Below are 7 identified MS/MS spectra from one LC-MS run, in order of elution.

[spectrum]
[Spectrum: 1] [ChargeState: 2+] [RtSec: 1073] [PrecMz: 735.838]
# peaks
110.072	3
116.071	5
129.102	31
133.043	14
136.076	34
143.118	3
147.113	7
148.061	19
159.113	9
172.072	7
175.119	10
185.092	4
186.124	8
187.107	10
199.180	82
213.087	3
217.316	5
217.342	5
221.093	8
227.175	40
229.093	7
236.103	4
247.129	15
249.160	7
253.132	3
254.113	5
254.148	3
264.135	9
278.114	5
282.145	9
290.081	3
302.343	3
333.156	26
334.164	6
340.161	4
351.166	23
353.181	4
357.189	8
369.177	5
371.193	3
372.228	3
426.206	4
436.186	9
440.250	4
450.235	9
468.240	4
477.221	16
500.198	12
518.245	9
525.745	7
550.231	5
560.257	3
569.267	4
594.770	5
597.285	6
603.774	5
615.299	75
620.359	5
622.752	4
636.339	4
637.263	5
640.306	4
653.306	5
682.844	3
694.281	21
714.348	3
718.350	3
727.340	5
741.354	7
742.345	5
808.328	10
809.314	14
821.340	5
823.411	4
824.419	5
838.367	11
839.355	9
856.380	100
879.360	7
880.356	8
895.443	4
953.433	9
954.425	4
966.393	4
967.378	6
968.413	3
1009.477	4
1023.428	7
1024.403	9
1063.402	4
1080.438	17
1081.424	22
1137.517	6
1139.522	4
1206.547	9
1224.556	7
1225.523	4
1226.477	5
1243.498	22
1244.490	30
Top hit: NGGKPDATDPPSSVE
ID confidence: 99%
Mods: none
Calculated monoisotopic mass: 1469.6634 Da
Matched peaks:
y1	148.061
b2	172.072
b3	229.093
y2	247.129
int PPS-H2O	264.135
int PPS	282.145
y3	334.164
b4-NH3	340.161
b4	357.189
int PPSS	369.177
int PSSV	371.193
b10++	477.221
int PDATD	500.198
y5	518.245
b11++	525.745
b12-H2O++	560.257
b6	569.267
y6-H2O	597.285
b13-H2O++	603.774
y6	615.299
b7	640.306
b14-H2O++	653.306
b8	741.354
b9-H2O	838.367
b9-NH3	839.355
b9	856.380
b10	953.433
b12	1137.517
b13-H2O	1206.547
b13	1224.556

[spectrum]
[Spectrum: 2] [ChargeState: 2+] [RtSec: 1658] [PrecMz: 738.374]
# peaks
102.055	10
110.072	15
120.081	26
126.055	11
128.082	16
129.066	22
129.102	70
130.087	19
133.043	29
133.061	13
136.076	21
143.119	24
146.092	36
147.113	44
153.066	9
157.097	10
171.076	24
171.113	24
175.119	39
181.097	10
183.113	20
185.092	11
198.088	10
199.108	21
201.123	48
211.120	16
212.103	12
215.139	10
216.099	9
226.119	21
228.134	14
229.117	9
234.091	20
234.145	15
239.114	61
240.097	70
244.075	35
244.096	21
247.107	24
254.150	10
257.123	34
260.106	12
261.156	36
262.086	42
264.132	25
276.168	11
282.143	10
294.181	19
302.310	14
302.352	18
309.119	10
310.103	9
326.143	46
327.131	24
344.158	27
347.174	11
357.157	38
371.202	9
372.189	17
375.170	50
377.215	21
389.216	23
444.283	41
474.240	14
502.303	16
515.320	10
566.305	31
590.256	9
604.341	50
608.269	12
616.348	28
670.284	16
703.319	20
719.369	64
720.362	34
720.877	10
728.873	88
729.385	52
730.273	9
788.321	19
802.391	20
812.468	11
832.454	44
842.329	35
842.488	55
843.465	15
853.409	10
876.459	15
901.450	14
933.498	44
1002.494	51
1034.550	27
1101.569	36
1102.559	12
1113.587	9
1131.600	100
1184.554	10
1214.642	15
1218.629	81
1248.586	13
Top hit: QQSPTTLDNLTTR at M+1
ID confidence: 90%
Mods: none
Calculated monoisotopic mass: 1473.7423 Da
Matched peaks:
y1	175.119
b2-H2O	239.114
b2-NH3	240.097
b2	257.123
y2	276.168
b3-H2O	326.143
b3-NH3	327.131
b3	344.158
y3	377.215
y10++	566.305
y5	604.341
y6	719.369
precursor-H2O++	728.873
y7	832.454
b8-H2O	853.409
y8	933.498
y9	1034.550
y10-H2O	1113.587
y10	1131.600
y11	1218.629

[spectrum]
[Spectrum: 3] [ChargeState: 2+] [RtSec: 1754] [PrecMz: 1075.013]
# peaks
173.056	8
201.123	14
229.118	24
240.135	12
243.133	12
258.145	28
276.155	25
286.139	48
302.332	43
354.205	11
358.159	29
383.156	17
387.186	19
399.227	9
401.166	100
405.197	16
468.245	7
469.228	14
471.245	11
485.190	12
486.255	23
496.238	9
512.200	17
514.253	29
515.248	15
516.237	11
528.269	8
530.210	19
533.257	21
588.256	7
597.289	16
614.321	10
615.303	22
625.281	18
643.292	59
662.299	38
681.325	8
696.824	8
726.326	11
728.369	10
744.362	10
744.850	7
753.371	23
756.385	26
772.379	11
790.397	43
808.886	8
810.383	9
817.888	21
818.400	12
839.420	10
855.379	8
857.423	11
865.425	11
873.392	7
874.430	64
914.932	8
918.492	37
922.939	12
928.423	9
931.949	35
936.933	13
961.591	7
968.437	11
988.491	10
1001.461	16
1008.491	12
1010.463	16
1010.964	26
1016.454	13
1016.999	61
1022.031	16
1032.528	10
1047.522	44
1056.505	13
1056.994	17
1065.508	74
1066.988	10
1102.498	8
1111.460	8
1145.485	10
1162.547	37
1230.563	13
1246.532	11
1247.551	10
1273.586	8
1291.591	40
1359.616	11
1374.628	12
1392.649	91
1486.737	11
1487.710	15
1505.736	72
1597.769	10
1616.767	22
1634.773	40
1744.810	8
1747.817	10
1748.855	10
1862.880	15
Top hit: DGIDLELTEDEKKEQEEK at M+1
ID confidence: 99%
Mods: none
Calculated monoisotopic mass: 2147.0118 Da
Organism: Giardia duodenalis
Matched peaks:
b2	173.056
int ID-CO	201.123
int ID	229.118
int LE	243.133
a3	258.145
y2	276.155
b3	286.139
int DLE	358.159
b4-H2O	383.156
y3-H2O	387.186
b4	401.166
y3	405.197
int IDLE	471.245
a5	486.255
b5-H2O	496.238
b5	514.253
y4-H2O	515.248
y4-NH3	516.237
y4	533.257
a6	615.303
b6-H2O	625.281
b6	643.292
y5	662.299
y11++	696.824
y12-H2O++	744.362
y12-NH3++	744.850
y12++	753.371
b7	756.385
y6-H2O	772.379
y6	790.397
y13-H2O++	808.886
y13++	817.888
b8-H2O	839.420
b8	857.423
y14-H2O++	865.425
y14++	874.430
y7	918.492
y15-H2O++	922.939
b16-NH3++	928.423
y15++	931.949
b16++	936.933
y16++	988.491
b17++	1001.461
y17-NH3++	1008.491
y17++	1016.999
y8	1047.522
precursor-H2O++	1065.508
y9	1162.547
y10-H2O	1273.586
y10	1291.591
y11-H2O	1374.628
y11	1392.649
b13	1486.737
y12-H2O	1487.710
y12	1505.736
b14-H2O	1597.769
y13-H2O	1616.767
y13	1634.773
y15	1862.880

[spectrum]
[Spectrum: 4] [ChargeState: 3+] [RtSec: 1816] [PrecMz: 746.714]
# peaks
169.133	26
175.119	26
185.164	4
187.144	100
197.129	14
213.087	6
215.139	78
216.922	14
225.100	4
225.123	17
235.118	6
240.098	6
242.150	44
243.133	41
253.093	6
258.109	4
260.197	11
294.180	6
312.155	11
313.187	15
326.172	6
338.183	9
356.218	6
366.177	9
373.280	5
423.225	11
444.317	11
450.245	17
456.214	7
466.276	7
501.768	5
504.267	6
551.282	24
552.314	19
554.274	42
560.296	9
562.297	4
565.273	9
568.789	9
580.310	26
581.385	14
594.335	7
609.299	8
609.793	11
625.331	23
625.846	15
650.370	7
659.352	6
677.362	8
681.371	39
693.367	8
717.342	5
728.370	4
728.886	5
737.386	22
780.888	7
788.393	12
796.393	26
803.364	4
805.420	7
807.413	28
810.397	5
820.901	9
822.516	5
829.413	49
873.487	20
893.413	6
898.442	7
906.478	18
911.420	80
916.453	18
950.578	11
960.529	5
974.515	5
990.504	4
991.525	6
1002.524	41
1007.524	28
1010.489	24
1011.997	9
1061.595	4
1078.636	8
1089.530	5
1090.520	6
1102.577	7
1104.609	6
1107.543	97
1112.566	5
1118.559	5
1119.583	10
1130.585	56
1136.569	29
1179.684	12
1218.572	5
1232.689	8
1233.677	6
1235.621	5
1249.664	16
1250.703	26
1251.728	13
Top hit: TLLDHPPVEQPVDDSQKYR at M+1
ID confidence: 99%
Mods: none
Calculated monoisotopic mass: 2236.1124 Da
Matched peaks:
y1	175.119
a2	187.144
b2-H2O	197.129
b2	215.139
int DH-CO	225.100
int HP	235.118
int EQ-H2O	240.098
int DH	253.093
int EQ	258.109
int PPV	294.180
int PVD	312.155
int PVE	326.172
y2	338.183
int LDH	366.177
int PPVE	423.225
y7++	456.214
y3	466.276
b9++	501.768
int PPVEQ	551.282
a5	552.314
y9++	554.274
b5-H2O	562.297
b5	580.310
y4	594.335
y10-H2O++	609.299
y10-NH3++	609.793
b6-H2O	659.352
b6	677.362
y5	681.371
y13++	780.888
y6	796.393
y14-NH3++	820.901
y14++	829.413
b8	873.487
y7-H2O	893.413
y7	911.420
b9	1002.524
y8	1010.489
y17++	1011.997
y9-H2O	1089.530
y9-NH3	1090.520
y9	1107.543
b10-H2O	1112.566
b10	1130.585
y10-NH3	1218.572

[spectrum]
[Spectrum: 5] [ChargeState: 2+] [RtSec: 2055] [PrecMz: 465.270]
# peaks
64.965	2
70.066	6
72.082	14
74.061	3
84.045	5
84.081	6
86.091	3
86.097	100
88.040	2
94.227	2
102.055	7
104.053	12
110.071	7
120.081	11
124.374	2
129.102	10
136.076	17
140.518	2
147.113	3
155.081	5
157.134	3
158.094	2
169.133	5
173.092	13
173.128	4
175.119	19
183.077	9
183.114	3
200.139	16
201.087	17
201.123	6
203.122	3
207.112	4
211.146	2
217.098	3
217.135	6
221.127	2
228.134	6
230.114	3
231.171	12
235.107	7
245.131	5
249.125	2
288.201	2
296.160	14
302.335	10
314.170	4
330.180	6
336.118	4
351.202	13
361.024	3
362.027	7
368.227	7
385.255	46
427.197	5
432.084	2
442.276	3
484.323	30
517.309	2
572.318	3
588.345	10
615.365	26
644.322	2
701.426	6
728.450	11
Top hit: EALMVPIR at M+1
ID confidence: 99%
Mods: none
Calculated monoisotopic mass: 927.5212 Da
Matched peaks:
Imm-P	70.066
Imm-V	72.082
Imm-E-H2O	84.045
Imm-L/I	86.097
a1	102.055
Imm-M	104.053
y1-NH3	158.094
a2	173.092
y1	175.119
b2-H2O	183.077
b2	201.087
int PI	211.146
int LM-CO	217.135
int LM	245.131
y2	288.201
b3-H2O	296.160
b3	314.170
y3-NH3	368.227
y3	385.255
b4-H2O	427.197
y4	484.323
y5	615.365
y6	728.450

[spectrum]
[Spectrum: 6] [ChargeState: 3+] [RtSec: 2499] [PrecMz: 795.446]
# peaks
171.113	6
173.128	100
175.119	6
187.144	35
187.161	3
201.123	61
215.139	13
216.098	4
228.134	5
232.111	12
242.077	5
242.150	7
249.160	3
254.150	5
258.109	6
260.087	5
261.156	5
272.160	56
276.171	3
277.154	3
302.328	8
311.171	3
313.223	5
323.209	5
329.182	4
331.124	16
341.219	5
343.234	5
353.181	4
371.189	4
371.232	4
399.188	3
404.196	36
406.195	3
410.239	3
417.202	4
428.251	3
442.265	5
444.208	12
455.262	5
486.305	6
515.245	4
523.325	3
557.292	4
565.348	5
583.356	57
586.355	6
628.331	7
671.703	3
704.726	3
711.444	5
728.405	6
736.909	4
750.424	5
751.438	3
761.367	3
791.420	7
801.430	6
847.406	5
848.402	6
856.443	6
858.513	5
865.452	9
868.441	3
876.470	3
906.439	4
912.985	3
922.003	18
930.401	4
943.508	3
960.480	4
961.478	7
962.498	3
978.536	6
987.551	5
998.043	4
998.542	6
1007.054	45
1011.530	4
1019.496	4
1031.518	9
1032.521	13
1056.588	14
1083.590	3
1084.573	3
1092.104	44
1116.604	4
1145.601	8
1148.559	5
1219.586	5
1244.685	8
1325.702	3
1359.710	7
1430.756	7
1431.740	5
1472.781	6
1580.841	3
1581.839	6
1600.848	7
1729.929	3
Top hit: TVAVGIIQEIDKEEFKPPKGGK at M+1
ID confidence: 99%
Mods: none
Calculated monoisotopic mass: 2382.3159 Da
Matched peaks:
int VA	171.113
a2	173.128
b2	201.123
int AVG	228.134
int IQ	242.150
b3-H2O	254.150
int QE	258.109
y3	261.156
b3	272.160
int FK	276.171
int KPP	323.209
int AVGI	341.219
a4	343.234
b4	371.232
b5-H2O	410.239
b5	428.251
y5	486.305
b6-H2O	523.325
y6	583.356
y19+++	704.726
y7	711.444
y13-NH3++	728.405
y13++	736.909
y14++	801.430
y15-H2O++	856.443
y8	858.513
y15++	865.452
y16-H2O++	912.985
y16++	922.003
y17++	978.536
y9	987.551
b18++	998.043
y18-NH3++	998.542
y18++	1007.054
y19++	1056.588
y20-NH3++	1083.590
y20++	1092.104
y10	1116.604
y11	1244.685
y12	1359.710
y15	1729.929

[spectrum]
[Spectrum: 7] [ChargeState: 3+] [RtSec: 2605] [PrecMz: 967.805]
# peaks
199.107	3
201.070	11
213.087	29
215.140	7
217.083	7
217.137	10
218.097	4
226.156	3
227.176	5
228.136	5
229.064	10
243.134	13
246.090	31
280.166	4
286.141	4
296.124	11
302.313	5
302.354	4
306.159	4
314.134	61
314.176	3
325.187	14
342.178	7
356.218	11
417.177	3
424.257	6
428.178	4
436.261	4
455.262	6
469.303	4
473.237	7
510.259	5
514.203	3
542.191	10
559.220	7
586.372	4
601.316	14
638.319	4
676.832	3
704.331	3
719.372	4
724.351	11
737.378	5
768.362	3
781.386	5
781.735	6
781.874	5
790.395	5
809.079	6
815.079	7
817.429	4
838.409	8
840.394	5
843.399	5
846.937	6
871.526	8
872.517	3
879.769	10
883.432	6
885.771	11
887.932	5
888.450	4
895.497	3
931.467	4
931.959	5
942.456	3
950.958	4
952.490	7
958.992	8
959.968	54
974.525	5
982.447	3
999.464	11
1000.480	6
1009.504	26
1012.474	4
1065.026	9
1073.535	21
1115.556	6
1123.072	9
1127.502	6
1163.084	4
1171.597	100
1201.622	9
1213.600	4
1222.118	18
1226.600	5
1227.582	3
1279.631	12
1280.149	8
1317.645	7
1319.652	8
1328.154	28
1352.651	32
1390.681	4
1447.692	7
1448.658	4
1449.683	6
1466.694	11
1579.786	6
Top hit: MNPDTPVQVGSVLDMDSQDREQAVIR at M+1
ID confidence: 99%
Mods: none
Calculated monoisotopic mass: 2899.3804 Da
Organism: Giardia duodenalis
Matched peaks:
int TP	199.107
int PD	213.087
int DT	217.083
a2	218.097
int VQ	228.136
b2-NH3	229.064
b2	246.090
int PDT-H2O	296.124
int PDT	314.134
int PVQ	325.187
int PVQV	424.257
int NPDT	428.178
y7++	436.261
int PDTPV	510.259
b5-NH3	542.191
b5	559.220
y5	586.372
y10++	601.316
int PDTPVQ	638.319
y12++	724.351
y13++	781.874
y14++	838.409
y7	871.526
y24+++	885.771
y15++	887.932
y16++	931.467
y17-H2O++	950.958
y17++	959.968
y18++	1009.504
y19-NH3++	1065.026
y19++	1073.535
y20++	1123.072
y21-NH3++	1163.084
y21++	1171.597
y10	1201.622
y22-NH3++	1213.600
y22++	1222.118
y23++	1279.631
y24-NH3++	1319.652
y24++	1328.154
y12	1447.692

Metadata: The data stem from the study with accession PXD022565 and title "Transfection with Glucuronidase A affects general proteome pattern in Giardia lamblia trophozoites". In terms of species, the sample is from Giardia duodenalis assemblage B. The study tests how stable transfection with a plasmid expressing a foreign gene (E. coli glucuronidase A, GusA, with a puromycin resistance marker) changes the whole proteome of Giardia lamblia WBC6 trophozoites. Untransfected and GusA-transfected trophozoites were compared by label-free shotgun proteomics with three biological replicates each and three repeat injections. Conditions of this sample: strain: WBC6; material: trophozoites; genotype: wild type (untransfected); medium: modified TYI-S-33. Digestion of the proteins employed trypsin. Tandem mass spectra were obtained on Q Exactive HF by means of HCD fragmentation.